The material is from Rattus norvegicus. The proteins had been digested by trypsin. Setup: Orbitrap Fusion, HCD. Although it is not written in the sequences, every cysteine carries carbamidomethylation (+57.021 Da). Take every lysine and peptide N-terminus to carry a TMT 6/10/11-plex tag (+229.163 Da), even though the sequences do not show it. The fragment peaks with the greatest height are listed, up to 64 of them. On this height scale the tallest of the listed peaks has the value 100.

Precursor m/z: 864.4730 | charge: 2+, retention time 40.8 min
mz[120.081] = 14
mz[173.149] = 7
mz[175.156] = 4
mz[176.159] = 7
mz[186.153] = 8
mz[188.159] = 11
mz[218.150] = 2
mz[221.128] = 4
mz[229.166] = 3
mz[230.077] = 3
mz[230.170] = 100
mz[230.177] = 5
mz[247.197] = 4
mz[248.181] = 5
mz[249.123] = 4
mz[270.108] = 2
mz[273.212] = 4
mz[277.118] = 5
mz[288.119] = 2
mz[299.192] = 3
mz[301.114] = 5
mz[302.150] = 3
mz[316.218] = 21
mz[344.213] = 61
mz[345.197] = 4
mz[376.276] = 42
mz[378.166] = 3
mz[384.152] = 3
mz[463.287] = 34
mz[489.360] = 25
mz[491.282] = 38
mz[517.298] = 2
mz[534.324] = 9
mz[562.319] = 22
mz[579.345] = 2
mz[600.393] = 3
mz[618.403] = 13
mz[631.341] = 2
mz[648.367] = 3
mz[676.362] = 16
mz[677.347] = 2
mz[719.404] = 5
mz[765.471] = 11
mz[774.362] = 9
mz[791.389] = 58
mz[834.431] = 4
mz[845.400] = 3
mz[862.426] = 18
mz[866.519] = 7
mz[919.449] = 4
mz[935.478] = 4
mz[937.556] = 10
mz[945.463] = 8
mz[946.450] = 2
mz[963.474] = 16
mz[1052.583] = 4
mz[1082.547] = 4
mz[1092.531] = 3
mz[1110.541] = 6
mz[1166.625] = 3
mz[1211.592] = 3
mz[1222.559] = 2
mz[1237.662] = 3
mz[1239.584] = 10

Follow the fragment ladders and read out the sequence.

A neutral mass of 1726.931 Da follows from the precursor at m/z 864.4730 with charge 2+.

y-ion ladder, read starting at the C-terminus, from H2O plus a proton (19.018):
y1 376.276: +357.258 = K(+229.16)
y2 489.360: +113.084 = L/I
y3 618.403: +129.043 = E
y4 765.471: +147.068 = F
y5 866.519: +101.048 = T
y6 937.556: +71.037 = A
y7 1052.583: +115.027 = D
y8 1166.625: +114.042 = N
y9 1237.662: +71.037 = A
From the last y ion to the intact peptide (MH+): 490.28 = possibly F + N, after taking off the terminal +229.16 (order not shown)

Starting from a proton (1.007), the b series reads from the N-terminus:
b1 344.213: +343.206 = N with the terminal +229.16
b2 491.282: +147.069 = F
b3 562.319: +71.037 = A
b4 676.362: +114.043 = N
b5 791.389: +115.027 = D
b6 862.426: +71.037 = A
b7 963.474: +101.048 = T
b8 1110.541: +147.067 = F
b9 1239.584: +129.043 = E
From: last b ion; to: whole peptide (MH+ - H2O); difference: 470.34 = possibly K(+229.16) + L/I (order not shown)

Assigned peptide NFANDATFEIK, theoretical mass 1726.930 Da. The steps do not tell L from I, so the letters chosen there are not shown by the ladders.

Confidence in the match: 99%
Assigned peaks: 120.081 = imm(F), 221.128 = internal TF-CO, 230.077 = internal ND, 230.170 = intact tag, 249.123 = internal TF, 270.108 = internal DAT-H2O, 277.118 = internal FE, 288.119 = internal DAT, 301.114 = internal AND, 316.218 = a1+, 344.213 = b1+, 376.276 = y1+, 378.166 = internal TFE, 463.287 = a2+, 489.360 = y2+, 491.282 = b2+, 534.324 = a3+, 562.319 = b3+, 600.393 = y3-H2O+, 618.403 = y3+, 648.367 = a4+, 676.362 = b4+, 765.471 = y4+, 774.362 = b5-NH3+, 791.389 = b5+, 834.431 = a6+, 845.400 = b6-NH3+, 862.426 = b6+, 866.519 = y5+, 935.478 = a7+, 937.556 = y6+, 945.463 = b7-H2O+, 946.450 = b7-NH3+, 963.474 = b7+, 1052.583 = y7+, 1082.547 = a8+, 1092.531 = b8-H2O+, 1110.541 = b8+, 1166.625 = y8+, 1211.592 = a9+, 1222.559 = b9-NH3+, 1237.662 = y9+, 1239.584 = b9+